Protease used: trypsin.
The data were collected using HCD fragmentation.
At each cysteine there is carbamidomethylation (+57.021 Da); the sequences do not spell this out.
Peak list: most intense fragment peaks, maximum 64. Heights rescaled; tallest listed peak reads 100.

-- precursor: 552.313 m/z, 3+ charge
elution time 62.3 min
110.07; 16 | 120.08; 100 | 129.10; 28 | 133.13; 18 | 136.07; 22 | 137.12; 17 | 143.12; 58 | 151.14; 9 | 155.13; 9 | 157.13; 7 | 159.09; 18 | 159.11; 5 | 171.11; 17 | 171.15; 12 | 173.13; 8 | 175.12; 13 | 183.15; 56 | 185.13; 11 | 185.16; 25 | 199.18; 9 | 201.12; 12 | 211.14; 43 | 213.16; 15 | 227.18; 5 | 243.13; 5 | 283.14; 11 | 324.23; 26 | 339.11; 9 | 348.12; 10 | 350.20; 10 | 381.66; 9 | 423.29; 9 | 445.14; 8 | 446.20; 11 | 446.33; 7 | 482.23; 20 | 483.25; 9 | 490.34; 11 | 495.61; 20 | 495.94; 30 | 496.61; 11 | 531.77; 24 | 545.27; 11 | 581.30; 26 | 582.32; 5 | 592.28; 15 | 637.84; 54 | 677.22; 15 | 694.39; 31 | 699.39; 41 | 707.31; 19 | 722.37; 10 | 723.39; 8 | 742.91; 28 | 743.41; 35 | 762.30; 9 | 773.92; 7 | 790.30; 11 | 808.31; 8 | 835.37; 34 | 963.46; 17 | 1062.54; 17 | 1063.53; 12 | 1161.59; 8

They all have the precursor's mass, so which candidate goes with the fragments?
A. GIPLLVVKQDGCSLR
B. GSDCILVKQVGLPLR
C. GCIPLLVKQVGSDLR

Option A. b and y ions with a match: 14 for A, 1 for B and 1 for C.

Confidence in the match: 99%
What each peak is:
143.12 → a2
171.11 → b2
175.12 → y1
324.23 → internal IPL
423.29 → internal PLLV
482.23 → y8²⁺
495.61 → y13³⁺
495.94 → y13³⁺+i
531.77 → y9²⁺
581.30 → y10²⁺
592.28 → y5
637.84 → y11²⁺
694.39 → y12²⁺
707.31 → y6
742.91 → y13²⁺
743.41 → y13²⁺+i
835.37 → y7
963.46 → y8
1062.54 → y9
1161.59 → y10